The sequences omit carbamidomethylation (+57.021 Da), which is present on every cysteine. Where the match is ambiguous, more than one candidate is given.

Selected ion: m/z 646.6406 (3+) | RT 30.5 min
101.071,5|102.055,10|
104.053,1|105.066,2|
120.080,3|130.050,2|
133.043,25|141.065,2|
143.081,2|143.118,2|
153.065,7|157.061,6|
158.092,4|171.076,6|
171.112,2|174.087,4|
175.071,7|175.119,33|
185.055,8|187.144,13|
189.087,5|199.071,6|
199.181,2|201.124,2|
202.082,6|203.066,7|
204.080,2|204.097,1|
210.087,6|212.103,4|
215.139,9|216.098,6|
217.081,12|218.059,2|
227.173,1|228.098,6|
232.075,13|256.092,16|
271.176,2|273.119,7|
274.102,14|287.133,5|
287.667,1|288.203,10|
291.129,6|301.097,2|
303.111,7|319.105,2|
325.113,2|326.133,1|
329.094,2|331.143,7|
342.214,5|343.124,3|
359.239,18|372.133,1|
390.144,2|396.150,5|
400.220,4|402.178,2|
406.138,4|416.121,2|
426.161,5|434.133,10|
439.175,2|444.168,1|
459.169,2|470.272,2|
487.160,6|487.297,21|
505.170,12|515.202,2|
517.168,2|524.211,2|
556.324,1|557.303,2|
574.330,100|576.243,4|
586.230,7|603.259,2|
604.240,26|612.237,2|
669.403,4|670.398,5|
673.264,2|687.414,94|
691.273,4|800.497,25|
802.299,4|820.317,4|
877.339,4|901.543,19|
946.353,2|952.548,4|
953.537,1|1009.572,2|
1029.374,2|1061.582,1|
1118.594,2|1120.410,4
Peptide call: N(deam)SACAVSEGCTLLSQALR
Conf.: very strong, 99%
Elemental formula: C77H132N24O30S2 | Precursor mass error: +0.9 ppm | Matched intensity: 84% | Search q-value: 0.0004 | Protein match: Talin rod domain-containing protein 1 (TLNRD1, Q9H1K6) | Position in protein: 328-345
Fragment ions: 101.071 = imm Q, 102.055 = imm E, 133.043 = imm C(cam), 143.118 = internal AV-CO, 158.092 = y1-NH3, 171.112 = internal AV, 175.071 = a2, 175.119 = y1, 185.055 = b2-H2O, 187.144 = internal TL-CO, 189.087 = internal SE-CO, 199.071 = internal SE-H2O, 199.181 = internal LL-CO, 201.124 = internal LS, 203.066 = b2, 204.080 = internal AC-CO, 215.139 = internal TL, 216.098 = internal SQ, 217.081 = internal SE, 218.059 = internal GC, 227.173 = internal LL, 232.075 = internal AC, 256.092 = b3-H2O, 271.176 = y2-NH3, 274.102 = b3, 287.133 = internal SQA, 287.667 = y5^2, 288.203 = y2, 301.097 = internal SAC-H2O, 303.111 = internal ACA, 319.105 = internal SAC, 331.143 = internal CAV, 342.214 = y3-NH3, 359.239 = y3, 390.144 = internal SACA, 400.220 = internal LSQA, 402.178 = internal ACAV, 406.138 = a4, 416.121 = b4-H2O, 434.133 = b4, 470.272 = y4-NH3, 487.160 = b5-H2O, 487.297 = y4, 505.170 = b5, 556.324 = y5-H2O, 557.303 = y5-NH3, 574.330 = y5, 576.243 = a6, 586.230 = b6-H2O, 604.240 = b6, 669.403 = y6-H2O, 673.264 = b7-H2O, 687.414 = y6, 691.273 = b7, 800.497 = y7, 802.299 = b8-H2O, 820.317 = b8, 877.339 = b9, 901.543 = y8, 1061.582 = y9, 1118.594 = y10, 1120.410 = b11-H2O

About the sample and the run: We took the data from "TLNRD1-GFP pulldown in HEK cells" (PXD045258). Organism of origin: Homo sapiens. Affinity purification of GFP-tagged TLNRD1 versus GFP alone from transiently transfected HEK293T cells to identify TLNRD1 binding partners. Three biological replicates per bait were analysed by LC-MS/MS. The proteins had been digested by trypsin. Run on Orbitrap Fusion Lumos, fragmented with HCD.